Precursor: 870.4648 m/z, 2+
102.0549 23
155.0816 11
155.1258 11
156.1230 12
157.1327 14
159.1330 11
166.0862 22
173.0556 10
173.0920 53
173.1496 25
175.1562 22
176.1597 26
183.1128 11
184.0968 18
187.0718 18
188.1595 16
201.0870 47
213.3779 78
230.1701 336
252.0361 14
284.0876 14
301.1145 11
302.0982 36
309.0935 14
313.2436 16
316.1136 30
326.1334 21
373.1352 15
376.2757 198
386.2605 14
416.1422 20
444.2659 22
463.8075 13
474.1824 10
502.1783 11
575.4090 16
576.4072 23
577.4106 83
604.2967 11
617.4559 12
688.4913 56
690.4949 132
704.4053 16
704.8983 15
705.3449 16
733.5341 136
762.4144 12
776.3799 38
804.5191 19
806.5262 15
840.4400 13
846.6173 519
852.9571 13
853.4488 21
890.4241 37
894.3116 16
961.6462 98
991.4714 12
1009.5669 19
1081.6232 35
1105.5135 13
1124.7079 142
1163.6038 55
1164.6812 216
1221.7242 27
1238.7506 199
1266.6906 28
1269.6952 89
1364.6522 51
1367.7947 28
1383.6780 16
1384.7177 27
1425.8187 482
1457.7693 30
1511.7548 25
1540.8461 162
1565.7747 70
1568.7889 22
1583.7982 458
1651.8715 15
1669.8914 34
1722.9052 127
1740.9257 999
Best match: AEDGENYDIK[+229.1629]K[+229.1629] [0.99]
Modifications: a TMT 6/10/11-plex tag on K10 and a TMT 6/10/11-plex tag on K11 | Molecular formula: C70[13C]8H124N16[15N]2O26 | Calculated monoisotopic mass: 1738.9143 Da | Share of listed intensity explained: 34% | Cleavages seen: 9 of 10 | Source protein: Tubulin-specific chaperone A (TBCA, O75347) | Position in protein: 42-52 | Order not fixed by the main ion series: A1-E2
Marked peaks:
102.0549  immonium E
173.0920  a2
201.0870  b2
230.1701  tag ion
284.0876  internal EDG-H2O
301.1145  internal GEN
302.0982  internal EDG
316.1136  b3
373.1352  b4
376.2757  y1
416.1422  internal DGEN
474.1824  a5
502.1783  b5
733.5341  y2
846.6173  y3
894.3116  b8
961.6462  y4
1124.7079  y5
1221.7242  y6-NH3
1238.7506  y6
1364.6522  b10
1367.7947  y7
1651.8715  y10-NH3

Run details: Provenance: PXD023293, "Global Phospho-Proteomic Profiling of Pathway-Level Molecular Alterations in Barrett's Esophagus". The sample was sourced from Homo sapiens. Recorded for this sample: material: esophageal biopsy; multiplexed: Barrett's esophagus, paired adjacent normal and non-Barrett's control biopsies. Proteolysis was carried out with trypsin. MS/MS acquired on Q Exactive HF-X. The peak lists were processed by MaxQuant, which moves fragments of known charge to their 1+ m/z.